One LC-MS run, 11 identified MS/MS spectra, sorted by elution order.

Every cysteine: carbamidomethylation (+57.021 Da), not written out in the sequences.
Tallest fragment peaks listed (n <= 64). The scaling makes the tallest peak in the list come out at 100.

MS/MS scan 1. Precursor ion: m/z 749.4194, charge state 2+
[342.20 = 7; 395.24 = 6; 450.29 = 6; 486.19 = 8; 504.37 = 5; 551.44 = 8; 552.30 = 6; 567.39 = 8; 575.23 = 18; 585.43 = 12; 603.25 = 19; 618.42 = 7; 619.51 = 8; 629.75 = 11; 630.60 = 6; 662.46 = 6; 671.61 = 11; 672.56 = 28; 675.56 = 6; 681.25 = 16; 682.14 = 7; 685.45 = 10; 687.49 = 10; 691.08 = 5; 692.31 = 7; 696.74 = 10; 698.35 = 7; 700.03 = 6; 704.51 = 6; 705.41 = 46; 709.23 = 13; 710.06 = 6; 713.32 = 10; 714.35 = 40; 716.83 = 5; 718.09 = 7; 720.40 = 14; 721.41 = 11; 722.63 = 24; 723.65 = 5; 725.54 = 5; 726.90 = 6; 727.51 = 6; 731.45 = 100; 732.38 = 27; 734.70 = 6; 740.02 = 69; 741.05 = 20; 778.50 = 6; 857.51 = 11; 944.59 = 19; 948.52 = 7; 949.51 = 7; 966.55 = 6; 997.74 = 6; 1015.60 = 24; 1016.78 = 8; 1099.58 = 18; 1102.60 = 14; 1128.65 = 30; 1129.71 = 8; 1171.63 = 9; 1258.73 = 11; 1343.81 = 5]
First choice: VGNVLASHGLSK[Label:13C(6)15N(2)]GDK[Label:13C(6)15N(2)] - 99%
Modified residues: a heavy SILAC label on K12 and a heavy SILAC label on K15
Mass error: -2.6 ppm
Share of listed intensity explained: 30%
Protein: Putative long chain fatty acid-CoA ligase VraA (NWMN_2506, A0A0H3KAL4)
Observed mass: 1496.824 Da
Ion assignments:
mz,ion
720.40,y7+
857.51,y8+
944.59,y9+
1015.60,y10+
1128.65,y11+
671.61,y13++
700.03,y14++
778.50,b8+
948.52,b10+
1171.63,b12+
1343.81,b14+
672.56,b14++
342.20,a4+
740.02,precursor-H2O++
1016.78,y10+ isotope
1129.71,y11+ isotope

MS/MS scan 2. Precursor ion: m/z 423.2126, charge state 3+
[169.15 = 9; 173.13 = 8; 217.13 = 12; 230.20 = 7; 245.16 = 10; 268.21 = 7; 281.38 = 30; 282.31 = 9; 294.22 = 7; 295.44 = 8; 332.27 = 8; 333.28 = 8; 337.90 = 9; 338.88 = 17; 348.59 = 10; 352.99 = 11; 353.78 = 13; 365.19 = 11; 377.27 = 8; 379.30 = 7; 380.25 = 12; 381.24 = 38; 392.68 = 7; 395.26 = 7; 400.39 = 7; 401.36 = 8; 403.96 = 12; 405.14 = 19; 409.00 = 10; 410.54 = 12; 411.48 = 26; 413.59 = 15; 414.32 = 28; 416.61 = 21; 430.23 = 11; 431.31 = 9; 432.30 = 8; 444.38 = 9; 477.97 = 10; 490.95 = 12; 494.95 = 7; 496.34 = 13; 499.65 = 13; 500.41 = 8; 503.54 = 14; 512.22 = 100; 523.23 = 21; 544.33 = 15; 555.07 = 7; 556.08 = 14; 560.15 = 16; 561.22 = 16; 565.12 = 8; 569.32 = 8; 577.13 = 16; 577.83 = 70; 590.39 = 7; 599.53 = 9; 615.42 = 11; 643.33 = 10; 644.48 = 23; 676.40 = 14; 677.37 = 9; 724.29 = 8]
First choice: LMNHDLYPEK[Label:13C(6)15N(2)] - 98%
Modified residues: a heavy SILAC label on K10
Mass error: +0.1 ppm
Share of listed intensity explained: 30%
Protein: NADPH-dependent 7-cyano-7-deazaguanine reductase (queF, A6QF37)
Observed mass: 1266.616 Da
Ion assignments:
mz,ion
381.24,y3+
544.33,y4+
512.22,y8++
577.83,y9++
245.16,b2+
496.34,b4+
724.29,b6+
444.38,b7++
217.13,a2+

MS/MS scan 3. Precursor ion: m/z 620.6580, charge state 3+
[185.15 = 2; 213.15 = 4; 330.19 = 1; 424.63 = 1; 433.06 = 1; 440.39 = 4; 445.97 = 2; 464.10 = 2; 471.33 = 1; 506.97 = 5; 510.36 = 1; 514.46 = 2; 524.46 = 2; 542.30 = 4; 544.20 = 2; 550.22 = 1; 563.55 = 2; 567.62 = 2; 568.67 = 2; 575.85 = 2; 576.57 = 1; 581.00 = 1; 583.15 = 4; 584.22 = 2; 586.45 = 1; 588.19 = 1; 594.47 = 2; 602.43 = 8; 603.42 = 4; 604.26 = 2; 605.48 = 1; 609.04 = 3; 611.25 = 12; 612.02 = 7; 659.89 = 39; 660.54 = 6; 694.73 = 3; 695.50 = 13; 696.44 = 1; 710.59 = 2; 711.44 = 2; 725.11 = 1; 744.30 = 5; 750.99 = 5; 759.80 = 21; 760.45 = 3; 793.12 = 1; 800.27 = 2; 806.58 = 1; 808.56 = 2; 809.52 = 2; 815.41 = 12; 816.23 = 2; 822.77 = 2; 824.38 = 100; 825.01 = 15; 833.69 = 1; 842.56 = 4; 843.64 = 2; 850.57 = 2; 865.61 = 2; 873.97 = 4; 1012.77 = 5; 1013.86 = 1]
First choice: LVEEAPSPILDDETR[Label:13C(6)15N(4)]R[Label:13C(6)15N(4)] - 99%
Modified residues: a heavy SILAC label on R15 and a heavy SILAC label on R16
Mass error: -1.0 ppm
Share of listed intensity explained: 64%
Observed mass: 1858.952 Da
Ion assignments:
mz,ion
659.89,y11++
440.39,y11+++
695.50,y12++
759.80,y13++
824.38,y14++
873.97,y15++
213.15,b2+
542.30,b5+
602.43,y10-H2O++
750.99,y13-H2O++
815.41,y14-H2O++
611.25,y10++ or a6+

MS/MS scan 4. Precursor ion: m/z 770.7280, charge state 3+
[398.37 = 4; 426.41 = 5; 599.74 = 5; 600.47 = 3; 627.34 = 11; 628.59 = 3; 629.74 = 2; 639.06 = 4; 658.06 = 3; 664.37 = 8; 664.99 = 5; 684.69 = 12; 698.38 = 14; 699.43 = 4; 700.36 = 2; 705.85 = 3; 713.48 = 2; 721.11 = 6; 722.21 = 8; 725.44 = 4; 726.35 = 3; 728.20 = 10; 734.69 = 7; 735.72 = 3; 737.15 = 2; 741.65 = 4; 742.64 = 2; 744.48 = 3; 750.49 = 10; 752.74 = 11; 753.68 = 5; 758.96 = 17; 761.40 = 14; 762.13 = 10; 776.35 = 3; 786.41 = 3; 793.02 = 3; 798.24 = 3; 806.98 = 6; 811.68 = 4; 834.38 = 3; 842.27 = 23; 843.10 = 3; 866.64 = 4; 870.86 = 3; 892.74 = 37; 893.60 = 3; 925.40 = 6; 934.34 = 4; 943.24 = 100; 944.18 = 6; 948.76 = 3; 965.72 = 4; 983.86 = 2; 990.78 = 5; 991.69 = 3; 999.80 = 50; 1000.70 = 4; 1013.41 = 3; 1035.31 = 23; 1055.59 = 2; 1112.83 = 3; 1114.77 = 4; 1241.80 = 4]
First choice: AGLALTTNQLESHYLAGGNVDR[Label:13C(6)15N(4)] - 99%
Modified residues: a heavy SILAC label on R22
Mass error: -0.8 ppm
Share of listed intensity explained: 60%
Protein: Flotillin-like protein FloA (floA, A6QHB6)
Observed mass: 2309.162 Da
Ion assignments:
mz,ion
627.34,y6+
698.38,y7+
664.37,y12++
721.11,y13++
892.74,y16++
943.24,y17++
999.80,y18++
1035.31,y19++
728.20,y20+++
426.41,b5+
750.49,b14++
806.98,b15++
722.21,y20-H2O+++
725.44,b8-NH3+
842.27,y15++ or b16++
699.43,y7+ isotope

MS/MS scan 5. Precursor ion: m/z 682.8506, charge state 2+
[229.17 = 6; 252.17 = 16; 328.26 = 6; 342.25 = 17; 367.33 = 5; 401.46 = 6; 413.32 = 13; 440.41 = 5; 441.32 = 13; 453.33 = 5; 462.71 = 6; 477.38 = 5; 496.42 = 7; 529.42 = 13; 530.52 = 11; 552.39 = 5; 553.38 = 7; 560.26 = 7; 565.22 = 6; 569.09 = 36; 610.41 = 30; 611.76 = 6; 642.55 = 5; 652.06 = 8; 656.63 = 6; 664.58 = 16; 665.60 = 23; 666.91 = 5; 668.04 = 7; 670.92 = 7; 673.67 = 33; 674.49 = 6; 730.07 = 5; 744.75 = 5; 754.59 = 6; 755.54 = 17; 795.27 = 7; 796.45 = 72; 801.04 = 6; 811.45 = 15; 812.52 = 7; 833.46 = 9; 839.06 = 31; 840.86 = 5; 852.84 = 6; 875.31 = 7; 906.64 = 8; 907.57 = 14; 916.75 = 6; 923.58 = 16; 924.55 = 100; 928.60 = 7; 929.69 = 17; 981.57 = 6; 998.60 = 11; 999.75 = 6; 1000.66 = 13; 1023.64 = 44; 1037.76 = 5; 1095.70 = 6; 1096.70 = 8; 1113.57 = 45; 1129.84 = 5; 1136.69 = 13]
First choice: IDIVQWNEDPK[Label:13C(6)15N(2)] - 99%
Modified residues: a heavy SILAC label on K11
Mass error: +0.2 ppm
Share of listed intensity explained: 59%
Protein: Transcription termination/antitermination protein NusA (nusA, A0A0H3K8E2)
Observed mass: 1363.687 Da
Ion assignments:
mz,ion
252.17,y2+
367.33,y3+
496.42,y4+
610.41,y5+
796.45,y6+
924.55,y7+
1023.64,y8+
1136.69,y9+
569.09,y9++
229.17,b2+
342.25,b3+
441.32,b4+
755.54,b6+
998.60,b8+
1113.57,b9+
907.57,y7-NH3+
552.39,b5-NH3+
981.57,b8-NH3+
1095.70,b9-H2O+
413.32,a4+
673.67,precursor-H2O++
999.75,b8+ isotope

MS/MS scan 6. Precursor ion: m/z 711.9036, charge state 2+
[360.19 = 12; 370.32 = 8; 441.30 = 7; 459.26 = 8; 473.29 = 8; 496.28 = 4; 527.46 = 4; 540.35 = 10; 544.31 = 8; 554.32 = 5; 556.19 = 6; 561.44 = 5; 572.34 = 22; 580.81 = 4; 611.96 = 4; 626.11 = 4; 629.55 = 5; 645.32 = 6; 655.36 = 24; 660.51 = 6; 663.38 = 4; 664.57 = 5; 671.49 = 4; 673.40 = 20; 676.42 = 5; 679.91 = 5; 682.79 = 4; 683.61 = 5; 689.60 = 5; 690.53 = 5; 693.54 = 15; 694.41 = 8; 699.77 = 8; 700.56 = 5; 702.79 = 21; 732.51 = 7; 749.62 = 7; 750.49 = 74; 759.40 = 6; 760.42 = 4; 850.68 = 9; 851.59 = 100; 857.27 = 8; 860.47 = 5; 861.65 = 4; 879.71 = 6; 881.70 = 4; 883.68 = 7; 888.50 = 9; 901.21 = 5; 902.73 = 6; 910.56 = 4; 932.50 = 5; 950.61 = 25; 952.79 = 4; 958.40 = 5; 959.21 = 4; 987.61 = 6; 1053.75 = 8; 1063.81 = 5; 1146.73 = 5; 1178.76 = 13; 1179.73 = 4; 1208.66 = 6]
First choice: IMDLVTPIGLGQR[Label:13C(6)15N(4)] - 99%
Modified residues: a heavy SILAC label on R13
Mass error: -0.9 ppm
Share of listed intensity explained: 61%
Protein: Transcription termination factor Rho (rho, A0A0H3KHZ8)
Observed mass: 1421.793 Da
Ion assignments:
mz,ion
370.32,y3+
540.35,y5+
750.49,y7+
851.59,y8+
950.61,y9+
1063.81,y10+
1178.76,y11+
360.19,b3+
473.29,b4+
572.34,b5+
673.40,b6+
883.68,b8+
1053.75,b10+
732.51,y7-H2O+
932.50,y9-H2O+
554.32,b5-H2O+
655.36,b6-H2O+
544.31,a5+
702.79,precursor-H2O++
1179.73,y11+ isotope

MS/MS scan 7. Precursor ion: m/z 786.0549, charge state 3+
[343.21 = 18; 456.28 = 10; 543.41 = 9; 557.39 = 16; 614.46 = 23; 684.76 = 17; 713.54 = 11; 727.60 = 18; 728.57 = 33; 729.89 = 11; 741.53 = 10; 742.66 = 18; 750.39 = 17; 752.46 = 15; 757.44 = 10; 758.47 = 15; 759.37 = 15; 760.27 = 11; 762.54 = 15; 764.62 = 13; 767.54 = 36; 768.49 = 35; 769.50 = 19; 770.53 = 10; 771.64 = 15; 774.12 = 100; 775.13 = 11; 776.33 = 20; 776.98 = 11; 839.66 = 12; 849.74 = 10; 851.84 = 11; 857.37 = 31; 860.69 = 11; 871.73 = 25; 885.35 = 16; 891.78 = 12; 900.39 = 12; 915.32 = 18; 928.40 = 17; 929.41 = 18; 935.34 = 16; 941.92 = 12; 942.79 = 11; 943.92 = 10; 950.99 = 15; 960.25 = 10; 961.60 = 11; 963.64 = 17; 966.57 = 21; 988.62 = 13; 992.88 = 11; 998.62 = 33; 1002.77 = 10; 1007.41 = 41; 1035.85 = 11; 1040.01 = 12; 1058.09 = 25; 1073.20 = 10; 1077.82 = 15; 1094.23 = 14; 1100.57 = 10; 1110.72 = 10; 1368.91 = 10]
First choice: K[Label:13C(6)15N(2)]LEEINDIFEEMENGTITGR[Label:13C(6)15N(4)] - 99%
Modified residues: a heavy SILAC label on K1 and a heavy SILAC label on R20
Mass error: +1.9 ppm
Share of listed intensity explained: 32%
Protein: Alcohol dehydrogenase (adh1, A0A0H3KB93)
Observed mass: 2355.143 Da
Ion assignments:
mz,ion
343.21,y3+
456.28,y4+
557.39,y5+
614.46,y6+
728.57,y7+
857.37,y8+
988.62,y9+
963.64,b8+
1368.91,b11+
750.39,b12++
900.39,b15++
950.99,b16++
1007.41,b17++
1058.09,b18++
741.53,b12-H2O++
998.62,b17-H2O++
1077.82,b19-H2O++
1110.72,b9+ or y19++

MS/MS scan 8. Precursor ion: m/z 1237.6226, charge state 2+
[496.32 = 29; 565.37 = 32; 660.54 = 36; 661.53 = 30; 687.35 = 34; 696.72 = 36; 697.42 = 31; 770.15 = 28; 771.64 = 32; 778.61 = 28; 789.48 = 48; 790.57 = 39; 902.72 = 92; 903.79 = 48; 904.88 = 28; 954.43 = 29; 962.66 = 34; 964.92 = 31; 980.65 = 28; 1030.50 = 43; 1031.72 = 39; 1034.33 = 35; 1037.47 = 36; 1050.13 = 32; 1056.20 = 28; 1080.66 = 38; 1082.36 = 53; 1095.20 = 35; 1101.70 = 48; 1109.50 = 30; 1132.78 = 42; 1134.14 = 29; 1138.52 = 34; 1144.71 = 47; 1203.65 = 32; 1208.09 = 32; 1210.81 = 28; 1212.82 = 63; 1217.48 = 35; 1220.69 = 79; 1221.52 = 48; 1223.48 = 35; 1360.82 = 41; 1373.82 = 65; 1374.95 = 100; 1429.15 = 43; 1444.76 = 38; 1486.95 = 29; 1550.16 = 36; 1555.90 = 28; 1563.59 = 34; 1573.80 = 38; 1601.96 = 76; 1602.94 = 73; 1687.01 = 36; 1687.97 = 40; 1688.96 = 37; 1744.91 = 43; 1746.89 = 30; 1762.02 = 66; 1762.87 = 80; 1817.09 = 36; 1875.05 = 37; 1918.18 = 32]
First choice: SLLSEAICNLDNNQIETLQYK[Label:13C(6)15N(2)] - 90%
Modified residues: a heavy SILAC label on K21
Mass error: +2.3 ppm
Share of listed intensity explained: 19%
Protein: Glutamyl-aminopeptidase (NWMN_1638, A0A0H3KH34)
Observed mass: 2473.231 Da
Ion assignments:
mz,ion
660.54,y5+
789.48,y6+
902.72,y7+
1144.71,y9+
1373.82,y11+
687.35,y11++
1486.95,y12+
1101.70,b10+
1444.76,b13+
1555.90,b14-NH3+
903.79,y7+ isotope

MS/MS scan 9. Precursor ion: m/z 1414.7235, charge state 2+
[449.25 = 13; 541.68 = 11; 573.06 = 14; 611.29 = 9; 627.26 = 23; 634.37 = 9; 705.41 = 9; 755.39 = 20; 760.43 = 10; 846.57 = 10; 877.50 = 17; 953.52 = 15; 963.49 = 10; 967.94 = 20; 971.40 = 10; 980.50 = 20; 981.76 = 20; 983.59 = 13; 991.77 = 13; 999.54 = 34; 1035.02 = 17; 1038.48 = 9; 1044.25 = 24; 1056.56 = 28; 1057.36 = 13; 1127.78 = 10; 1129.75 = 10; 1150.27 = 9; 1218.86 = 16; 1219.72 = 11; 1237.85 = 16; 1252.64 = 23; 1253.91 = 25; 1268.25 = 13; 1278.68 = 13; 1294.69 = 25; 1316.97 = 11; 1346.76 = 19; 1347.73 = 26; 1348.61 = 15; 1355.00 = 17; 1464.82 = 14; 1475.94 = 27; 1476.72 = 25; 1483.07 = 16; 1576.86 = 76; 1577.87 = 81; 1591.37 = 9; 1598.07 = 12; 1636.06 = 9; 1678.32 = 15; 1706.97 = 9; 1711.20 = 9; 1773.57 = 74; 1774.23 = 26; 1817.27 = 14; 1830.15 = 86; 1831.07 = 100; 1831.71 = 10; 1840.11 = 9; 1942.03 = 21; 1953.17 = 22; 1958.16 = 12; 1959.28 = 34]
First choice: ELLEEEQQGPVTEQDIISYVLYPK[Label:13C(6)15N(2)] - 90%
Modified residues: a heavy SILAC label on K24
Mass error: +2.3 ppm
Share of listed intensity explained: 41%
Protein: Pyruvate carboxylase (pycA, A0A0H3JRU9)
Observed mass: 2827.432 Da
Ion assignments:
mz,ion
877.50,y7+
1218.86,y10+
1346.76,y11+
1475.94,y12+
1576.86,y13+
1830.15,y16+
1958.16,y17+
999.54,b8+
1056.56,b9+
1252.64,b11+
1038.48,b9-H2O+
1464.82,b13-H2O+
1057.36,b9+ isotope
1219.72,y10+ isotope
1577.87,y13+ isotope
1831.07,y16+ isotope

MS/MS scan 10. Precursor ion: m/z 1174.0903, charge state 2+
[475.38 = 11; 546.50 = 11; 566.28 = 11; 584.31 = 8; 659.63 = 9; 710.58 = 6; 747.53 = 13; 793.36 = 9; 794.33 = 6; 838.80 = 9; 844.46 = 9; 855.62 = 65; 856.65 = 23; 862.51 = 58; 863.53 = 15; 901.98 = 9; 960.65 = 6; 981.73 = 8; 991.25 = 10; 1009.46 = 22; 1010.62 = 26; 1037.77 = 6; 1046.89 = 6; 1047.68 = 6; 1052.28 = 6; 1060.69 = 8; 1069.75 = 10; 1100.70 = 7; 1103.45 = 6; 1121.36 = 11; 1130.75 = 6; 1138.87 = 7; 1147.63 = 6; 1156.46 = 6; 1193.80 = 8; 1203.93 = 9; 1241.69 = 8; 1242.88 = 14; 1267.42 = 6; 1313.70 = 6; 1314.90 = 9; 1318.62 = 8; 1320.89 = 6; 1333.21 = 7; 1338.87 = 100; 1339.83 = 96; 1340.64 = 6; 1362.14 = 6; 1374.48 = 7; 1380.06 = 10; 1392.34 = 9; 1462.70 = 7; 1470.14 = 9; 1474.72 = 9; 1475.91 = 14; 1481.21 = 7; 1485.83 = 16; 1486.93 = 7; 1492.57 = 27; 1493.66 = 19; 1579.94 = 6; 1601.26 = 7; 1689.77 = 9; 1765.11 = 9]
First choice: [Delta:H(2)C(2)]-DLLSEYDFPGDDVPVIAGSALK - 85%
Modified residues: an acetaldehyde adduct on the N-terminus
Mass error: +1.3 ppm
Share of listed intensity explained: 62%
Protein: Elongation factor Tu (tuf, A6QEK0)
Observed mass: 2346.166 Da
Ion assignments:
mz,ion
475.38,y5+
546.50,y6+
659.63,y7+
855.62,y9+
1069.75,y11+
1241.69,y13+
1338.87,y14+
1485.83,y15+
584.31,b5+
747.53,b6+
862.51,b7+
1009.46,b8+
1492.57,b13+
1320.89,y14-H2O+
566.28,b5-H2O+
844.46,b7-H2O+
1474.72,b13-H2O+
856.65,y9+ isotope
863.53,b7+ isotope
1339.83,y14+ isotope
1486.93,y15+ isotope
1493.66,b13+ isotope

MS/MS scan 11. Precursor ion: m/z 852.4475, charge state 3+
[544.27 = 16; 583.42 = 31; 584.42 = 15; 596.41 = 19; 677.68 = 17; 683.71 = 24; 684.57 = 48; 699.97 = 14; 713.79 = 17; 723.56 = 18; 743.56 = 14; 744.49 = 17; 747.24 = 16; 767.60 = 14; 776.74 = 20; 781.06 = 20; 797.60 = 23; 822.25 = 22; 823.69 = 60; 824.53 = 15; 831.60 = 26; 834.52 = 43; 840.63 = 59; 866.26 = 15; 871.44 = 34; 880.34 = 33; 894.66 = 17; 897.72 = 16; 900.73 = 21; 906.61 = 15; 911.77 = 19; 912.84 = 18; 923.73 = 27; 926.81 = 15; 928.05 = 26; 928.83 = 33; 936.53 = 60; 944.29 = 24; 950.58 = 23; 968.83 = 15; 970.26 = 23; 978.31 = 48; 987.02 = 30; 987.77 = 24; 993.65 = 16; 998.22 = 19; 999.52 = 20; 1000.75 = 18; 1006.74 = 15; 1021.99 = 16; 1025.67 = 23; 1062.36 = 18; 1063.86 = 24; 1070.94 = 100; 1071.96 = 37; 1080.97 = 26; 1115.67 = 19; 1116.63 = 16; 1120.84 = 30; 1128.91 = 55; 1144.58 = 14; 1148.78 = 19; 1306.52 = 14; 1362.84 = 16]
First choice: EILFEEFIDK[Label:13C(6)15N(2)]EEDILTGIIDR[Label:13C(6)15N(4)] - 99%
Modified residues: a heavy SILAC label on K10 and a heavy SILAC label on R21
Mass error: +1.3 ppm
Share of listed intensity explained: 24%
Protein: Transcription termination/antitermination protein NusA (nusA, A0A0H3K8E2)
Observed mass: 2554.321 Da
Ion assignments:
mz,ion
583.42,y5+
684.57,y6+
797.60,y7+
1025.67,y9+
823.69,b13++
880.34,b14++
936.53,b15++
987.02,b16++
1128.91,b19++
1006.74,b17-H2O++
584.42,y5+ isotope

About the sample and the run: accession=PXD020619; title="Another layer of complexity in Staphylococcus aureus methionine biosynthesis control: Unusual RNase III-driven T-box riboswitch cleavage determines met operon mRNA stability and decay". Source species: Staphylococcus aureus subsp. aureus str. Newman. Digest: trypsin. The fragments were produced by CID. MS2 resolution: low (0.5 m/z tolerance).